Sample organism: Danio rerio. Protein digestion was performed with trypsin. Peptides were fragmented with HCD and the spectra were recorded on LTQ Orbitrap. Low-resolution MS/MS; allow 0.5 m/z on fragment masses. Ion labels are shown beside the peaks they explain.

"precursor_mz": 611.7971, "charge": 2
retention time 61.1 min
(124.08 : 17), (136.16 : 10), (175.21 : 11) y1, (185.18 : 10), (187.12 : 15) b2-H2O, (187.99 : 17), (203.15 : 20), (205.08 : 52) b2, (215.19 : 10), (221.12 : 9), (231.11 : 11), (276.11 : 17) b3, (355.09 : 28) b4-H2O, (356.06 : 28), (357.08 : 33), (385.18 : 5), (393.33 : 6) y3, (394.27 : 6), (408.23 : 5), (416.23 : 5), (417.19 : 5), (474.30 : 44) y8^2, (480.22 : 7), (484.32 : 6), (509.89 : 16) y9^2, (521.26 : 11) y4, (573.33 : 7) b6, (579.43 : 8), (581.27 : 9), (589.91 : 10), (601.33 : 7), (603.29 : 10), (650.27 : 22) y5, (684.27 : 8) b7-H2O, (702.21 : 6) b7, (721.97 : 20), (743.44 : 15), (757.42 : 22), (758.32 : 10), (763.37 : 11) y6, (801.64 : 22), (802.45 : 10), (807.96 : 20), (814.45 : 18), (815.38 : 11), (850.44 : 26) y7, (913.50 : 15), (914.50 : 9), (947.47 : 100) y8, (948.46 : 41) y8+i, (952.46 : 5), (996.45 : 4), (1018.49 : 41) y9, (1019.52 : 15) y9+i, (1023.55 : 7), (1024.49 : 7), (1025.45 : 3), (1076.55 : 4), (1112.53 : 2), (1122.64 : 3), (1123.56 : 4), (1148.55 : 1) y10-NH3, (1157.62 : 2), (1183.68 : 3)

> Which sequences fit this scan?
GM(ox)APSLEQAFR (firm)

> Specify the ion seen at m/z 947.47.
For m/z 947.47, the assignment is y8: the last 8 residues (PSLEQAFR), charge 1+.